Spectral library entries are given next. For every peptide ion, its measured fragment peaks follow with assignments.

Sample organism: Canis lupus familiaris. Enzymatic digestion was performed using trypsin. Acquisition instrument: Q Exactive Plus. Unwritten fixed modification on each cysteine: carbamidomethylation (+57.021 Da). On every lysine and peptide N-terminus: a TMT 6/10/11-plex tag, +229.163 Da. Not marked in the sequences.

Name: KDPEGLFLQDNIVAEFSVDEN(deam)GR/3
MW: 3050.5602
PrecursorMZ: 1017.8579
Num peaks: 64
101.071 8 Q immonium
110.071 17
120.081 26 F immonium
121.029 6
136.076 27
138.055 48
155.082 12
159.091 10
168.066 15
171.113 7
172.109 6
175.118 17 y1
186.075 12
199.108 8
204.087 29
218.059 6
227.101 7
230.171 40 intact tag
232.140 49 y2
248.179 7
256.127 12
274.092 17
282.110 6
284.124 66 internal PEG
351.731 25 b2 2+
358.106 7
376.274 31
392.169 18
403.195 8
431.193 22
444.198 7
464.779 8 b4 2+
473.330 9
476.209 13 y4
491.300 10
493.293 11 b5 2+
528.214 11
535.832 8
540.211 21
549.832 12 b6 2+
609.367 7
618.265 100
623.361 18 b7 2+
679.899 8 b8 2+
687.277 16
702.451 13 b2
714.386 6
717.331 33 y13-NH3 2+
786.343 14
801.439 13 b10 2+
801.942 14 b10 2+ isotope
806.417 7
817.360 8
830.410 16
858.463 18 b11 2+
892.413 7
984.407 9
1014.529 8
1073.471 6
1087.940 11
1124.469 15 y10
1223.543 13 y11
1230.601 23
2282.845 9
Conf.: near certain, 99%